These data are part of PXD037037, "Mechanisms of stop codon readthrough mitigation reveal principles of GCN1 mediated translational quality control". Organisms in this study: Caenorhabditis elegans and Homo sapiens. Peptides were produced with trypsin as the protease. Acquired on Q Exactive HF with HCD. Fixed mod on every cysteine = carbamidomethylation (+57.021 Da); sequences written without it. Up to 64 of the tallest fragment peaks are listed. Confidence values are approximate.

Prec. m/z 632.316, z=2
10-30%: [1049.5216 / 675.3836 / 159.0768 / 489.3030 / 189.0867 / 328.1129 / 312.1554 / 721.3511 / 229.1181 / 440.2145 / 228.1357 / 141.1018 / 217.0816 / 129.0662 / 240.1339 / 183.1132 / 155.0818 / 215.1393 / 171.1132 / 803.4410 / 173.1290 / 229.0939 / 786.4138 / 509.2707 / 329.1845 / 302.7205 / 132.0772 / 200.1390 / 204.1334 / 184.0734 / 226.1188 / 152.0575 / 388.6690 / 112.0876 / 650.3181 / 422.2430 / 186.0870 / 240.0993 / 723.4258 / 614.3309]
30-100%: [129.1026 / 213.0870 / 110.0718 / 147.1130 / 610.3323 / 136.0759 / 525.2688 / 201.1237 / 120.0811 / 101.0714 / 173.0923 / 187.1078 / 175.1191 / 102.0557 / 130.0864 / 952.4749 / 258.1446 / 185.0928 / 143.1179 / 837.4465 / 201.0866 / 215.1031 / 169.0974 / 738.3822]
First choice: VDPDVQTSFQK
How sure: 99%
Mods: none
Molecular formula: C55H86N14O20
Calculated mass: 1262.6143 Da
Matched intensity: 40%
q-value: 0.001
Species: Caenorhabditis elegans
Cleavage: one end was not made by the enzyme
Order taken from the database: V1-D2, Q6-T7, F9-Q10
Explained peaks: [(101.0714, "immonium Q"), (120.0811, "immonium F"), (129.1026, "y1-H2O"), (130.0864, "y1-NH3"), (147.1130, "y1"), (187.1078, "a2"), (215.1031, "b2"), (258.1446, "y2-NH3"), (312.1554, "b3"), (328.1129, "DPD internal"), (329.1845, "VQT internal"), (422.2430, "y3"), (440.2145, "PDVQ internal"), (509.2707, "y4"), (525.2688, "y9(2+)"), (721.3511, "y6-NH3"), (738.3822, "y6"), (837.4465, "y7"), (952.4749, "y8"), (1049.5216, "y9")]